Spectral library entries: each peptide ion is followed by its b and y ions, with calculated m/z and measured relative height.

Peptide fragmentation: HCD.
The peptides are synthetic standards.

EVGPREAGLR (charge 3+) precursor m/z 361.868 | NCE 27
175.1190|4% y1
288.2030|2% y2
345.2245|12% y3
351.2063|6% y6++
399.7327|14% y7++
416.2616|5% y4
428.2434|100% y8++
477.7776|6% y9++
545.3042|3% y5

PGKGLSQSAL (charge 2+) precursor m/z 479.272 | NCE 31
132.1019|100% y1
155.0815|12% b2
203.1390|64% y2
283.1765|49% b3
290.1711|10% y3
334.6899|8% b7++
340.1979|15% b4
378.2060|31% b8++
413.7245|19% b9++
453.2820|37% b5
540.3140|27% b6
668.3726|47% b7
755.4046|44% b8
826.4418|51% b9
860.4836|25% y9

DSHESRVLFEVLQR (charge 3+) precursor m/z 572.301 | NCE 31
175.1190|26% y1
203.0663|4% b2
303.1775|5% y2
340.1252|12% b3
356.6541|14% b6++
396.2242|3% y6++
406.1883|20% b7++
416.2616|12% y3
462.7303|20% b8++
469.1678|6% b4
515.3300|23% y4
536.2645|9% b9++
580.3510|5% y9++
600.7858|24% b10++
623.8669|51% y10++
644.3726|26% y5
650.3200|6% b11++
688.3882|100% y11++
756.9177|29% y12++
791.4410|26% y6
811.3693|4% b7
904.5251|5% y7
1071.5217|3% b9

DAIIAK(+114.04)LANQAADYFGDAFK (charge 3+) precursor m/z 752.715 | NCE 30
147.1128|6% y1
187.0713|40% b2
294.1812|12% y2
300.1554|100% b3
365.2183|14% y3
413.2395|21% b4
424.2029|1% y7++
480.2453|5% y4
484.2766|9% b5
537.2667|28% y5
576.8222|3% b10++
612.3408|7% b11++
673.8042|2% y12++
684.3351|31% y6
705.3728|1% b13++
726.4145|7% b6
765.8648|2% y14++
839.4985|4% b7
847.3985|30% y7
886.9338|24% y15++
910.5356|5% b8
922.4523|33% y16++
962.4254|42% y8
978.9943|24% y17++
1024.5786|2% b9
1033.4625|56% y9
1104.4996|37% y10
1223.6743|1% b11
1232.5582|8% y11
1346.6012|11% y12
1409.7383|1% b13
1417.6383|14% y13
1530.7223|10% y14

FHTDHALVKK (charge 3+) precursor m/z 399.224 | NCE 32
147.1128|100% y1
275.2078|58% y2
279.7023|7% y5++
285.1346|100% b2
319.6377|67% b5++
348.2318|26% y6++
355.1562|35% b6++
374.2762|33% y3
386.1823|5% b3
405.7452|8% y7++
411.6983|7% b7++
456.2691|23% y8++
487.3603|34% y4
501.2092|32% b4
524.7985|15% y9++
558.3973|37% y5
638.2681|17% b5
695.4563|9% y6
709.3052|21% b6
810.4832|5% y7
822.3893|13% b7
911.5309|5% y8
921.4577|5% b8

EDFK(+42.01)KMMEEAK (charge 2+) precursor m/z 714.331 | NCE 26
147.1128|24% y1
218.1499|48% y2
245.0768|12% b2
347.1925|14% y3
392.1452|4% b3
476.2351|12% y4
518.7619|19% y8++
562.2507|12% b4
592.2961|100% y9++
605.7596|3% b9++
607.2756|22% y5
641.2781|3% b10++
649.8096|30% y10++
690.3457|4% b5
738.3161|56% y6
821.3862|11% b6
866.4110|62% y7
952.4267|7% b7
1036.5166|19% y8
1081.4692|13% b8
1183.5850|8% y9
1210.5118|20% b9
1281.5490|11% b10
1298.6119|1% y10

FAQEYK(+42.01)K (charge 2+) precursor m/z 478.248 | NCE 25
147.1128|13% y1
219.1128|57% b2
317.2183|11% y2
347.1714|13% b3
369.1951|30% y5++
404.7136|11% y6++
476.2140|6% b4
480.2816|28% y3
609.3243|50% y4
639.2773|2% b5
737.3828|100% y5
808.4199|53% y6

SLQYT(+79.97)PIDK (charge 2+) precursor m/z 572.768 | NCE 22
147.1128|3% y1
201.1234|44% b2
262.1397|7% y2
329.1819|28% b3
472.2766|19% y4
472.7099|100% y7++
492.2453|6% b4
529.2519|8% y8++
653.2906|14% y5
816.3539|71% y6
883.3961|4% b7
944.4125|31% y7

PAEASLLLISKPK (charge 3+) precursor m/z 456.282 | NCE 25
169.0972|4% b2
244.1656|18% y2
286.6920|16% y5++
298.1397|10% b3
343.2340|22% y6++
369.1768|15% b4
372.2605|7% y3
399.7760|7% y7++
456.2089|13% b5
459.2926|70% y4
535.3526|3% y10++
569.2930|56% b6
572.3766|100% y5
599.8739|9% y11++
635.3925|14% y12++
682.3770|55% b7
685.4607|71% y6
795.4611|15% b8
798.5447|7% y7

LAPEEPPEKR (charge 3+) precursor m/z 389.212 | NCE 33
175.1190|19% y1
185.1284|17% b2
265.1583|6% y4++
303.2139|29% y2
313.6847|63% y5++
432.2565|9% y3
442.7273|4% y7++
491.2536|12% y8++
529.3093|32% y4
626.3621|100% y5
755.4046|22% y6
884.4472|22% y7